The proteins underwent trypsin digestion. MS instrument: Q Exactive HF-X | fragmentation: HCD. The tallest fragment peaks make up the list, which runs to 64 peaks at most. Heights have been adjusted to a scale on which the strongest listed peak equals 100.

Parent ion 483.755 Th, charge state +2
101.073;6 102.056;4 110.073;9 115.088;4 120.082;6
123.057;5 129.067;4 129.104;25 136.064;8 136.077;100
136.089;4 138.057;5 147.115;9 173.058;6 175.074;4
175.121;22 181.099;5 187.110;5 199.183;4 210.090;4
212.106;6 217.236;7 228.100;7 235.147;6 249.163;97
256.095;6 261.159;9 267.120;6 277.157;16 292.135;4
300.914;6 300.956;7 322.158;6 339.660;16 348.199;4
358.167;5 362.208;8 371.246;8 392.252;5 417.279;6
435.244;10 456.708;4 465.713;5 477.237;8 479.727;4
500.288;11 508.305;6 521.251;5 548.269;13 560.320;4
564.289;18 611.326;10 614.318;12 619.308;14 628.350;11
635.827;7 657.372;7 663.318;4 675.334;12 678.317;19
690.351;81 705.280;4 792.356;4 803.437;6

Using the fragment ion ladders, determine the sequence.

The precursor ion (m/z 483.755, charge 2+) has a neutral mass of 965.495 Da.

y fragments, read from the C-terminus, starting with one water and one proton (19.018):
y1 147.115: +128.097 = K
y2 261.159: +114.044 = N
y3 362.208: +101.049 = T
y4 477.237: +115.029 = D
y5 548.269: +71.032 = A
y6 619.308: +71.039 = A
y7 690.351: +71.043 = A
y8 803.437: +113.086 = L/I
Remaining mass between the last y ion and MH+: 163.07 = Y

Reading from the N-terminal end, the b series starts at a proton (1.007):
b2 277.157: +276.150 = tentatively L/I + Y, order unknown
b3 348.199: +71.042 = A

YIAAADTNK matches; calculated mass 965.482 Da. Note that the steps do not separate L from I.

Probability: 99%
Identified fragments:
- 136.08: imm Y
- 249.16: a2
- 690.35: y7
- 129.10: y1-H2O
- 277.16: b2
- 619.31: y6
- 548.27: y5
- 147.12: y1
- 261.16: y2
- 362.21: y3
- 477.24: y4
- 803.44: y8
- 348.20: b3